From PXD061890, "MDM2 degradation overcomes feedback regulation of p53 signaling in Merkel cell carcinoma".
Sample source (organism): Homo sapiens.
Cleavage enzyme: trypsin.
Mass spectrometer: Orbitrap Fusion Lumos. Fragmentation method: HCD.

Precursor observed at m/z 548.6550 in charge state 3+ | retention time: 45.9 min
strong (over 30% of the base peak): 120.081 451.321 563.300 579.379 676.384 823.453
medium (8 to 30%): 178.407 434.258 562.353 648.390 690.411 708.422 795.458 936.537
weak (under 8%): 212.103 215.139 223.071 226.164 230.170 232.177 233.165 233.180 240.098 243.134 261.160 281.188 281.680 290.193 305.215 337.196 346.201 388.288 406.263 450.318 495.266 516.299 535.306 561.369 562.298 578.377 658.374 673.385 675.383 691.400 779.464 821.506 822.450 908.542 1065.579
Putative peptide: (+304.21)-EELFIEQK(+304.21)
Confidence in the match: 99%
Calculated mass: 1642.9427 Da; Mass error: +0.3 ppm; Share of listed intensity explained: 88%; Backbone bonds with an ion: 7 of 7; From protein: U3 small nucleolar RNA-associated protein NOL7 (NOL7, Q9UMY1); Protein positions: 102-109; Measured neutral mass: 1642.943 Da
Peak assignments: 451.321 y1; 226.164 y1 2+; 579.379 y2; 290.193 y2 2+; 708.422 y3; 821.506 y4; 434.258 b1; 563.300 b2; 676.384 b3; 823.453 b4; 936.537 b5; 1065.579 b6; 561.369 y2-H2O; 562.353 y2-NH3; 281.680 y2-NH3 2+; 690.411 y3-H2O; 691.400 y3-NH3; 346.201 y3-NH3 2+; 658.374 b3-H2O; 406.263 a1; 535.306 a2; 648.390 a3; 795.458 a4; 908.542 a5; 215.139 int(EL-CO); 233.165 int(LF-CO); 243.134 int(EL); 261.160 int(LF); 120.081 imm(F); 305.215 tag ion